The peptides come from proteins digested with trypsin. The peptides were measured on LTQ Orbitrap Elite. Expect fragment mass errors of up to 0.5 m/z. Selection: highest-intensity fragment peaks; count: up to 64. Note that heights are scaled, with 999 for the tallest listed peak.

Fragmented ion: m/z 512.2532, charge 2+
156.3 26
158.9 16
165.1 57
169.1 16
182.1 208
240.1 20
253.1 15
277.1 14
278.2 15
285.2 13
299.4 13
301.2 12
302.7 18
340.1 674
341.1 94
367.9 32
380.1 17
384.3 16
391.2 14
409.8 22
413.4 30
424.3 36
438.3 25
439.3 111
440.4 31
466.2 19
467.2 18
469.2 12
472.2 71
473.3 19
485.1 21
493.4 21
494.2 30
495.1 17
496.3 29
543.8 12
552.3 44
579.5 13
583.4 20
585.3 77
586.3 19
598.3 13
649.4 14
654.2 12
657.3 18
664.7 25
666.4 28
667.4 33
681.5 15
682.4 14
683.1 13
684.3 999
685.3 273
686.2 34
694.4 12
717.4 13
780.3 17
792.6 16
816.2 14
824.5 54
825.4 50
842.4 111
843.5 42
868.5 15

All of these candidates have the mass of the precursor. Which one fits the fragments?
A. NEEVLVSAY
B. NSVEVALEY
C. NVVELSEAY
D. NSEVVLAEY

(A)
The number of matched b and y ions is 10 for A, 5 for B, 4 for C and 3 for D.

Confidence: 0.99
Fragment assignments: 182.1 [y1+]; 340.1 [y3+]; 439.3 [y4+]; 440.4 [y4+ M+1]; 472.2 [b4+]; 473.3 [b4+ M+1]; 552.3 [y5+]; 585.3 [b5+]; 586.3 [b5+ M+1]; 666.4 [b6-H2O+]; 667.4 [b6-NH3+]; 684.3 [b6+]; 685.3 [b6+ M+1]; 824.5 [b8-H2O+]; 842.4 [b8+]; 843.5 [b8+ M+1]